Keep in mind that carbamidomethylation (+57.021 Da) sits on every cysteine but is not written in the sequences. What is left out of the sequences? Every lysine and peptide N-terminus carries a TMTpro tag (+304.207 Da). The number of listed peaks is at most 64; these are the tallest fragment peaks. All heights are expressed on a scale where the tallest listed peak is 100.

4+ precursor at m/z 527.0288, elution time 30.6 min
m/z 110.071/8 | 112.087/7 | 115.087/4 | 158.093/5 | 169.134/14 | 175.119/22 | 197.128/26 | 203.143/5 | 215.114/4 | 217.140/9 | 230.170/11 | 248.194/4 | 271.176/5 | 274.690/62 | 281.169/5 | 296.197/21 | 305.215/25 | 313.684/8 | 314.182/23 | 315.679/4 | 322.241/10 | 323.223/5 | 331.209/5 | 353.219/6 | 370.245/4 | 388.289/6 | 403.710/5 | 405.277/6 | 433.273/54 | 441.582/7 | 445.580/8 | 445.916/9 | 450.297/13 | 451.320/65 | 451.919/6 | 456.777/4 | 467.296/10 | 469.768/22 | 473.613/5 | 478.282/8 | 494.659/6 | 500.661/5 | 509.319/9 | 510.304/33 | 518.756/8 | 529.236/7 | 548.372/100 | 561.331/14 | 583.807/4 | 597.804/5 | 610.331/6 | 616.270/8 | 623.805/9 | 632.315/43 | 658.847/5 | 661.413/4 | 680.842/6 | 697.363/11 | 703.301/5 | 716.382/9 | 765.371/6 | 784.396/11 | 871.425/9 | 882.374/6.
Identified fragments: [(451.320, "y1"), (548.372, "y2"), (274.690, "y2(2+)"), (433.273, "b1"), (561.331, "b2"), (597.804, "b8(2+)"), (632.315, "b9-H3PO4(2+)"), (680.842, "b10-H3PO4(2+)"), (405.277, "a1"), (169.134, "internal PV-CO"), (197.128, "internal PV"), (112.087, "imm. R-NH3"), (305.215, "intact tag")]
Suggested sequence: QQSSSSRES(ph)PVPK
Probability: 65%
Other contenders: QQS(ph)SSSRESPVPK (15%); QQSS(ph)SSRESPVPK (10%); QQSSS(ph)SRESPVPK (5%)
The fragments leave the site open.
Protein match: Ras GTPase-activating protein nGAP (RASAL2, Q9UJF2); Location: 920-932

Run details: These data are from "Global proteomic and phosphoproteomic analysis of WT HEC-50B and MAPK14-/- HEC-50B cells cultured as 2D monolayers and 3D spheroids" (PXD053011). Source species: Homo sapiens. Conditions of this sample: strain: HEC-50B; material: cells; time: 12 days culture; extract: phosphopeptides (Fe-NTA enrichment); mixed conditions: wild type and MAPK14 knockout, 2D monolayer and 3D spheroid; fraction: 2. For digestion, trypsin was used. Precursors were fragmented using HCD; instrument: Orbitrap Exploris 480.